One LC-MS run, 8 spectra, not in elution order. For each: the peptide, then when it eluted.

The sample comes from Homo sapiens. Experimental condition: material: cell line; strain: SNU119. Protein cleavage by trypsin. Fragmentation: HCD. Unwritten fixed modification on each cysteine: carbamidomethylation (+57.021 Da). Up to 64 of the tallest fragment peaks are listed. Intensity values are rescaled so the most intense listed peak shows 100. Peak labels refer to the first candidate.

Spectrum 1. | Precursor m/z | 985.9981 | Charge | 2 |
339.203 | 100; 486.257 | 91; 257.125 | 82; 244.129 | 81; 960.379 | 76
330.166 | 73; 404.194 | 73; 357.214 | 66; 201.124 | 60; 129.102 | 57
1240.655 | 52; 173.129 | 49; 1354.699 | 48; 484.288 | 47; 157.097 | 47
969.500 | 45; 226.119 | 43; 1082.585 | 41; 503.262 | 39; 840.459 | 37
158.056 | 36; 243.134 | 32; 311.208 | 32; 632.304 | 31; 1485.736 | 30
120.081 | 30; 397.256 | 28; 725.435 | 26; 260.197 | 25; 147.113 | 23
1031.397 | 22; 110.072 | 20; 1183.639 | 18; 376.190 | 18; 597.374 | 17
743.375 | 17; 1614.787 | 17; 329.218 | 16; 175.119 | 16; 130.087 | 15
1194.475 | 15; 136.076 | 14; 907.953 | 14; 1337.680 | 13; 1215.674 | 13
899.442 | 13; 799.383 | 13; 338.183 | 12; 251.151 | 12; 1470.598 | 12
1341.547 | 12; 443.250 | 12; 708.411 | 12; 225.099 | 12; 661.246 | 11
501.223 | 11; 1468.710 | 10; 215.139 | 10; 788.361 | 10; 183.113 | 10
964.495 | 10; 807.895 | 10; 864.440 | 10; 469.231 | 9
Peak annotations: 110.07: immonium H; 129.10: a1; 130.09: y1-NH3; 147.11: y1; 157.10: b1; 173.13: int SI-CO; 183.11: int SI-H2O; 201.12: int SI; 215.14: int TL; 225.10: int SH; 226.12: b2-H2O; 243.13: int IE; 244.13: b2; 251.15: int HL; 260.20: y2; 329.22: a3; 330.17: int SIE; 338.18: int LSH; 339.20: b3-H2O; 357.21: b3; 397.26: y3; 484.29: y4; 486.26: b4; 597.37: y5; 708.41: y6-NH3; 725.44: y6; 743.38: y13++; 788.36: b7; 799.38: y14-NH3++; 807.90: y14++; 840.46: y7; 864.44: y15++; 899.44: y16-NH3++; 907.95: y16++; 969.50: y8; 1082.59: y9; 1183.64: y10; 1240.66: y11; 1337.68: y12-NH3; 1354.70: y12; 1468.71: y13-NH3; 1485.74: y13; 1614.79: y14
Hits:
#1 (+43.01)-ISIEMNGTLEDQLSHLK	99%
Elution time: 228.1 minutes

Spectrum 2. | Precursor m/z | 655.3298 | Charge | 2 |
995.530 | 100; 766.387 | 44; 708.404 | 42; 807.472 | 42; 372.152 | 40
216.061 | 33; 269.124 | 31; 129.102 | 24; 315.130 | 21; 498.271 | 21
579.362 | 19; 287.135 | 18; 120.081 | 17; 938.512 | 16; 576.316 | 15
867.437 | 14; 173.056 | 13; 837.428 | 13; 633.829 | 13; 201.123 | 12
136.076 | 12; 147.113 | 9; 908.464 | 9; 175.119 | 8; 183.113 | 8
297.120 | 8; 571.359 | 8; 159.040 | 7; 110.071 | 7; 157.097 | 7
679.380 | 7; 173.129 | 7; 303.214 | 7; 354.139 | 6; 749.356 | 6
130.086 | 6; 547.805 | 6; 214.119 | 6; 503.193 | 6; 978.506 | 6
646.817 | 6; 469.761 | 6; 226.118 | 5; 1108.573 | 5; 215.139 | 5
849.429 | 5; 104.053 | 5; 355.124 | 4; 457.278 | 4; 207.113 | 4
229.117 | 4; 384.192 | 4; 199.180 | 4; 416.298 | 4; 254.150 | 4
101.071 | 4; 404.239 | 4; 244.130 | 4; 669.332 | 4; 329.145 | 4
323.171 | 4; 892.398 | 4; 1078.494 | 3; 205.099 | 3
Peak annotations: 104.05: immonium M; 129.10: y1-H2O; 130.09: y1-NH3; 136.08: immonium Y; 147.11: y1; 157.10: int GV; 159.04: b1; 201.12: int VE-CO; 214.12: int GVG; 216.06: b2; 229.12: int VE; 287.14: a3; 297.12: b3-H2O; 303.21: y2; 315.13: b3; 354.14: b4-H2O; 372.15: b4; 404.24: y6++; 416.30: y3; 469.76: y7++; 498.27: y8++; 503.19: b5; 547.81: y9++; 576.32: y10++; 579.36: y4; 646.82: prec-NH3++; 708.40: y5; 807.47: y6; 938.51: y7; 978.51: y8-NH3; 995.53: y8
Hits:
#1 (+43.01)-DGVGMVEYLRK	90%
Elution time: 146.8 minutes

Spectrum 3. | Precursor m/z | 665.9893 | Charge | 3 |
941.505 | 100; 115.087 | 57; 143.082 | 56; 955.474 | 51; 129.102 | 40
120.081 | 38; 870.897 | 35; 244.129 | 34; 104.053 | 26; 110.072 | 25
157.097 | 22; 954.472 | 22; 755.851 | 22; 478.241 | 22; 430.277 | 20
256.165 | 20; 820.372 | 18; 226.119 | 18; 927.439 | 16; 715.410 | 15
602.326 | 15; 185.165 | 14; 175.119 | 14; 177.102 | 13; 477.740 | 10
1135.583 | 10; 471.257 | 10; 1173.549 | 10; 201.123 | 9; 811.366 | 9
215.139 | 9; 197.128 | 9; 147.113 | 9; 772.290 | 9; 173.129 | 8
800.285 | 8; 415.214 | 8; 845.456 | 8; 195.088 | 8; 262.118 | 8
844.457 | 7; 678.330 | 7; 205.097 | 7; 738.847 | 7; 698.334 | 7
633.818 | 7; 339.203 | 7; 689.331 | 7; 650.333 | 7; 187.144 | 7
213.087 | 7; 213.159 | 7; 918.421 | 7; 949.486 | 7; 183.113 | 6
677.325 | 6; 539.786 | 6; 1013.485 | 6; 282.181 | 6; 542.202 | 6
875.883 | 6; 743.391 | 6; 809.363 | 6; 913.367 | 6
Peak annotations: 104.05: immonium M; 110.07: immonium H; 115.09: a1; 143.08: b1; 175.12: y1; 187.14: int LT-CO; 195.09: int GH; 197.13: int LT-H2O; 215.14: int LT; 256.17: b2; 339.20: b3-H2O; 430.28: y4; 471.26: y9++; 539.79: y10++; 602.33: y6; 633.82: y12++; 689.33: y13-H2O++; 698.33: y13++; 715.41: y7; 755.85: y14++; 811.37: y15-H2O++; 820.37: y15++; 844.46: y8; 845.46: y8 M+1; 870.90: y16++; 927.44: y17++; 941.51: y9; 1135.58: y11
Hits:
#1 (+43.01)-VLTEDEMGHPEIGDAIAR	99%
Elution time: 189.7 minutes

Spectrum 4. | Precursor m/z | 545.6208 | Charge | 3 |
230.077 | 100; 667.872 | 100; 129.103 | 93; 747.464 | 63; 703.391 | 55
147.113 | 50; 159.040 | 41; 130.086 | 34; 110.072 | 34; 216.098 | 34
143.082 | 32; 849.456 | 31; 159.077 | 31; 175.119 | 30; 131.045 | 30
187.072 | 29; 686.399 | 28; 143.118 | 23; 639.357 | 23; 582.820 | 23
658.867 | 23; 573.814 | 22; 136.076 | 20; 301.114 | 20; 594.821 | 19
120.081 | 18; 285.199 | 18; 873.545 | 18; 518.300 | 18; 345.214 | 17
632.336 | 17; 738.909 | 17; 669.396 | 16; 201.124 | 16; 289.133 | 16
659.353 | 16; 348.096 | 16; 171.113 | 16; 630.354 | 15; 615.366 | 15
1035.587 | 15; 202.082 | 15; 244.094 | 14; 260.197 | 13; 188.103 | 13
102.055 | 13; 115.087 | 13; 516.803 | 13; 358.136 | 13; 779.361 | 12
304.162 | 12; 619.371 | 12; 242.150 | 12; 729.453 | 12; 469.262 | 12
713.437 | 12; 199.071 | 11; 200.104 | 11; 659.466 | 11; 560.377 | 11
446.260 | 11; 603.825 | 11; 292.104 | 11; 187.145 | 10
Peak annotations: 102.06: immonium E; 110.07: immonium H; 115.09: int AA-CO; 129.10: y1-H2O; 130.09: y1-NH3; 131.05: a1; 143.08: int AA; 143.12: int GL-CO; 147.11: y1; 159.04: b1; 171.11: int GL; 200.10: int AAG; 202.08: a2; 230.08: b2; 242.15: int AGL; 289.13: int CK; 301.11: b3; 358.14: b4; 469.26: y12+++; 518.30: y8++; 573.81: y9-H2O++; 582.82: y9++; 630.35: y10-H2O++; 639.36: y10++; 658.87: y11-H2O++; 659.35: y11-NH3++; 667.87: y11++; 703.39: y12++; 738.91: y13++; 747.46: y6; 1035.59: y8
Hits:
#1 (+43.01)-DAAGLECKPRPLHK	98%
Elution time: 56.5 minutes

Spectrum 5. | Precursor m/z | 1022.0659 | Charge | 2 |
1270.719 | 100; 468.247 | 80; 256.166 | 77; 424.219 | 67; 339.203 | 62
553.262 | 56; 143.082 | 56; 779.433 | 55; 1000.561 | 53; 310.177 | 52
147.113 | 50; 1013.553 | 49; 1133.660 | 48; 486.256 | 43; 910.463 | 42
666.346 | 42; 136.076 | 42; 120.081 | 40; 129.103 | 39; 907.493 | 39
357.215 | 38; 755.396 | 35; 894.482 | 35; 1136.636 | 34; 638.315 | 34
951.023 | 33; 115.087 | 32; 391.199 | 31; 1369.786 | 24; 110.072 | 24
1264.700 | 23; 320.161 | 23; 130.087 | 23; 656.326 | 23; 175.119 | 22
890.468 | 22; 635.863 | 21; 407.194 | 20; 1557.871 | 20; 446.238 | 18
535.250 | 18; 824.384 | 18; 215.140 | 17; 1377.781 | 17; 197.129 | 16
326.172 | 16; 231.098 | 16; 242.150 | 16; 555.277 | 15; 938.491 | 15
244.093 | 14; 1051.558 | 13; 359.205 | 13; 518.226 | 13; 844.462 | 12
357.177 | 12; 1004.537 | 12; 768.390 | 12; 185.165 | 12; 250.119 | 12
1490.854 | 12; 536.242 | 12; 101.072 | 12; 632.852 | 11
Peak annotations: 101.07: immonium Q; 110.07: immonium H; 115.09: a1; 129.10: y1-H2O; 130.09: y1-NH3; 136.08: immonium Y; 143.08: b1; 147.11: y1; 197.13: int IT-H2O; 215.14: int IT; 231.10: int TE; 242.15: int IQ; 244.09: int EN; 256.17: b2; 310.18: y2; 339.20: b3-H2O; 357.18: int LEN; 357.22: b3; 407.19: y3-NH3; 424.22: y3; 468.25: b4-H2O; 486.26: b4; 535.25: y4-H2O; 536.24: y4-NH3; 553.26: y4; 555.28: b5-H2O; 632.85: b11++; 635.86: y10++; 656.33: b6-H2O; 666.35: y5; 755.40: b7-H2O; 779.43: y6; 890.47: y7-NH3; 894.48: y15++; 907.49: y7; 910.46: b8; 951.02: y16++; 1013.55: prec-NH3++; 1133.66: y9; 1136.64: b10; 1264.70: b11; 1270.72: y10; 1369.79: y11; 1377.78: b12; 1490.85: b13; 1557.87: y13
Hits:
#1 (+43.01)-VITESTVHLIQLLENYK	99%
Elution time: 254.6 minutes

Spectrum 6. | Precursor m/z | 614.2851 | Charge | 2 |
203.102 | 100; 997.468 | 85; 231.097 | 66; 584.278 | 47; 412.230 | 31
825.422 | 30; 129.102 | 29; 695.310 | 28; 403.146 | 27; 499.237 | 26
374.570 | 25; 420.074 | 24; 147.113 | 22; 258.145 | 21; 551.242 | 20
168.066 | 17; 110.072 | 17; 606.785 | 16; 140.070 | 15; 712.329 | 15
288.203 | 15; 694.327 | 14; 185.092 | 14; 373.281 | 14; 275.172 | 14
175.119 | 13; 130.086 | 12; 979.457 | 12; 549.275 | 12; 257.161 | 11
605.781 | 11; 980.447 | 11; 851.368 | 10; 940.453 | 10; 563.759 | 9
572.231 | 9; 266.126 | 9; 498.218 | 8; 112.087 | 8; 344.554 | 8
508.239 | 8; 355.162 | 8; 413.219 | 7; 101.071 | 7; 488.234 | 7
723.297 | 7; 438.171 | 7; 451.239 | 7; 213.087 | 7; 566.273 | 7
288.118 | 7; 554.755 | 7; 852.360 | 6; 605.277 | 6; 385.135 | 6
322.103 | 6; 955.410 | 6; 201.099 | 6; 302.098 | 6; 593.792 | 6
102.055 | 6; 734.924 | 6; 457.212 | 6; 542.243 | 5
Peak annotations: 101.07: immonium Q; 102.06: immonium E; 110.07: immonium H; 129.10: y1-H2O; 130.09: y1-NH3; 147.11: y1; 203.10: a2; 213.09: b2-H2O; 231.10: b2; 257.16: y2-H2O; 258.15: y2-NH3; 266.13: int HQ; 275.17: y2; 288.12: b3; 302.10: int EGD; 385.14: b4-H2O; 403.15: b4; 412.23: y3; 413.22: y7++; 438.17: int QGDH; 498.22: b5-H2O; 499.24: y9++; 554.76: y10-H2O++; 563.76: y10++; 566.27: y5-H2O; 584.28: y5; 605.28: prec-H2O++; 694.33: y6-H2O; 695.31: y6-NH3; 825.42: y7; 940.45: y8; 979.46: y9-H2O; 980.45: y9-NH3; 997.47: y9
Hits:
#1 TEGDLQGDHQK	99%
Elution time: 22.8 minutes

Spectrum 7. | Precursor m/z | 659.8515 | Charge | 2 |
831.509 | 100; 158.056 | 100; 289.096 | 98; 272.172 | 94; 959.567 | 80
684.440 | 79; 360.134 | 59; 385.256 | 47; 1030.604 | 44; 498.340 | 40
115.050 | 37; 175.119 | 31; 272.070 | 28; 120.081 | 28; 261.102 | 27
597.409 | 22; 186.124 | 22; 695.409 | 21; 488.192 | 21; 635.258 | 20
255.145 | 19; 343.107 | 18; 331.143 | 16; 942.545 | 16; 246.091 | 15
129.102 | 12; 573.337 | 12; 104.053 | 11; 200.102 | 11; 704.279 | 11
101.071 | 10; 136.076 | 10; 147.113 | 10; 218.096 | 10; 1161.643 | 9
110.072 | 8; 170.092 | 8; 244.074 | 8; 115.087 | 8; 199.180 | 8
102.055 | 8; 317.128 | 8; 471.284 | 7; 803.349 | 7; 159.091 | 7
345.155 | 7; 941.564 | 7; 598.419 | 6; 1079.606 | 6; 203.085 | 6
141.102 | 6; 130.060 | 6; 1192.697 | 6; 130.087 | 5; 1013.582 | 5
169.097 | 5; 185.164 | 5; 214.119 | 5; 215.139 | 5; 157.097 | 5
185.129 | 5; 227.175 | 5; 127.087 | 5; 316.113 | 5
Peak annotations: 101.07: immonium Q; 104.05: immonium M; 120.08: immonium F; 130.06: a1; 158.06: b1; 175.12: y1; 199.18: int LL-CO; 200.10: int AQ; 203.09: int MA; 227.18: int LL; 255.15: y2-NH3; 261.10: a2; 272.07: b2-NH3; 272.17: y2; 289.10: b2; 331.14: int MAQ; 343.11: b3-NH3; 360.13: b3; 385.26: y3; 471.28: y8-H2O++; 488.19: b4; 498.34: y4; 597.41: y5; 635.26: b5; 684.44: y6; 704.28: b6-H2O; 803.35: b7-H2O; 831.51: y7; 941.56: y8-H2O; 942.55: y8-NH3; 959.57: y8; 1013.58: y9-NH3; 1030.60: y9; 1161.64: y10
Hits:
#1 (+43.01)-NMAQFSVLLPR	99%
Elution time: 237.3 minutes

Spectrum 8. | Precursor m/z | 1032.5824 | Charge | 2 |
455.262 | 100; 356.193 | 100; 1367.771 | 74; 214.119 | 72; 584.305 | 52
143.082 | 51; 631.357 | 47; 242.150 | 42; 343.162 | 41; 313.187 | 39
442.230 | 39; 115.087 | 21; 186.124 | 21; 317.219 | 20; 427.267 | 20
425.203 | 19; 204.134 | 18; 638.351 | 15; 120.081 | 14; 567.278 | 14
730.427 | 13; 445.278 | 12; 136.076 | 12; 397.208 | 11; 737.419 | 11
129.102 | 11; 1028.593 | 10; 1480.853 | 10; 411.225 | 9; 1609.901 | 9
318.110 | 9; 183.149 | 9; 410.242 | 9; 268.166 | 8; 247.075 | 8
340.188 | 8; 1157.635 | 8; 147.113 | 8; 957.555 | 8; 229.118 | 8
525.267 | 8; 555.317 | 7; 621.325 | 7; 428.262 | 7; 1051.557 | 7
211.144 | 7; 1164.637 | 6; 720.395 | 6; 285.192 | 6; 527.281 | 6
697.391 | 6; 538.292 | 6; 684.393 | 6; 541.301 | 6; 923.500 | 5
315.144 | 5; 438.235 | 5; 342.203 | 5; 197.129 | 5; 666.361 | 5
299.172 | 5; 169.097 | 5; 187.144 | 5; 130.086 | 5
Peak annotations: 115.09: a1; 129.10: y1-H2O; 130.09: y1-NH3; 143.08: b1; 147.11: y1; 183.15: int LP-CO; 186.12: y2-H2O; 204.13: y2; 211.14: int LP; 214.12: int VN; 229.12: int VE; 242.15: b2; 299.17: int ANL; 313.19: int VNV; 315.14: int WQ; 317.22: y3; 340.19: int ELP; 342.20: int VEL; 343.16: int NVE; 356.19: b3; 411.23: int PIEA; 427.27: y4-H2O; 438.24: b4-NH3; 442.23: int VNVE; 445.28: y4; 455.26: b4; 525.27: int PIEAN; 567.28: b5-NH3; 584.31: b5; 631.36: y5; 638.35: int PIEANL; 684.39: y12++; 697.39: b6; 730.43: y6; 957.56: y8; 1028.59: y9; 1157.64: y10; 1367.77: y12; 1480.85: y13; 1609.90: y14
Hits:
#1 (+43.01)-VVNVELPIEANLVWQLGK	99%
Elution time: 253.0 minutes